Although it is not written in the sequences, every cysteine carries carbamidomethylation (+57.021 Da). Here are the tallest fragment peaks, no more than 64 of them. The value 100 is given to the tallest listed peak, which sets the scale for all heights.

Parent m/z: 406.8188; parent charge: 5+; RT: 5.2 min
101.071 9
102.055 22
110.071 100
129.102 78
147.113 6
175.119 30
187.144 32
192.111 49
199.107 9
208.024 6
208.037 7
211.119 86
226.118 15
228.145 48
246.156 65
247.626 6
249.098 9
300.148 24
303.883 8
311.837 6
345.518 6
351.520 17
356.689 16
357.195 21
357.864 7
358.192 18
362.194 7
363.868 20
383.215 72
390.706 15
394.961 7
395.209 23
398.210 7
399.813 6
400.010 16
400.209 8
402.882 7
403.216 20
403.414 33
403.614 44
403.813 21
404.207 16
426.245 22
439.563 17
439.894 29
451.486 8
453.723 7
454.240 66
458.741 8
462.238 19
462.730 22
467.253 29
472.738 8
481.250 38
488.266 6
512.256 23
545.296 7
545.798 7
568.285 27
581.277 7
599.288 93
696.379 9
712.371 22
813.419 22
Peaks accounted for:
y1 +R 175.119
y2 +A 246.156
y3 +H 383.215
y3^2 192.111
y4 +E 512.256
y5 +S 599.288
y5^2 300.148
y6 +L 712.371
y6^2 356.689
y7 +T 813.419
y9^3 +KQ 357.195
y10^3 +H 402.882
y12^3 +KQ 488.266
b2 +AR 228.145
b4 +PE 454.240
b5 +N 568.285
b6 +K 696.379
b8^2 +QH 481.250
b9^2 +K 545.296
b9^3 363.868
y4-18^2 247.626
y5-18 581.277
y7-18^2 398.210
y8-18^2 462.238
y8-17^2 462.730
b2-17 211.119
b7-17^2 404.207
b8-17^2 472.738
a4 426.245
p-18^5 403.216
p-17^5 403.414
Imm-Q 101.071
Imm-E 102.055
Imm-H 110.071
p-17^5 isotope 403.614
p-17^5 2nd isotope 403.813
b9^2 isotope 545.798
Peptide call: ARPENKQHKQTLSEHAR - 0.99
Modifications: none
Elemental formula: C84H140N32O27
Calculated mass: 2029.0566 Da
Error: +0.5 ppm
Source protein: Atypical kinase COQ8A, mitochondrial (COQ8A, Q8NI60)
Taxon: Homo sapiens
Measured neutral mass: 2029.058 Da

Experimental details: Taxon: Homo sapiens. Conditions of this sample: material: right atrium biopsy; clinical group: mitral valve regurgitation; fraction: 5. Protein cleavage by trypsin. Recorded with HCD fragmentation (instrument: Q Exactive).